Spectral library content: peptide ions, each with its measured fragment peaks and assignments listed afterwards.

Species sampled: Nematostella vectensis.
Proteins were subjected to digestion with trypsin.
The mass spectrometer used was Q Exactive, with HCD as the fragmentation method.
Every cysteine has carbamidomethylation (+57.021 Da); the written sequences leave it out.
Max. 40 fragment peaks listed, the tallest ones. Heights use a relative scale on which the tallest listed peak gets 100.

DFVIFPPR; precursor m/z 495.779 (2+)
70.066|18% = immonium P,
72.082|13% = immonium V,
84.045|3%,
84.081|3%,
86.097|100% = immonium L/I,
97.725|7%,
102.056|4%,
104.054|3%,
120.081|16% = immonium F,
129.103|6%,
130.066|2%,
130.087|2%,
132.102|3%,
136.076|2%,
159.092|3%,
166.086|5%,
175.120|3% = y(1),
185.165|4%,
187.145|9%,
197.129|14%,
215.140|16%,
217.119|2%,
229.118|2%,
229.155|4%,
233.166|2%,
235.108|15% = a(2),
263.103|14% = b(2),
279.171|14%,
280.175|22%,
310.213|7%,
311.216|11%,
312.220|16%,
362.170|6% = b(3),
369.225|7% = y(3),
516.297|12% = y(4),
517.293|2%,
629.380|13% = y(5),
630.371|4%,
647.316|2%,
728.443|4% = y(6)
Assignment confidence: firm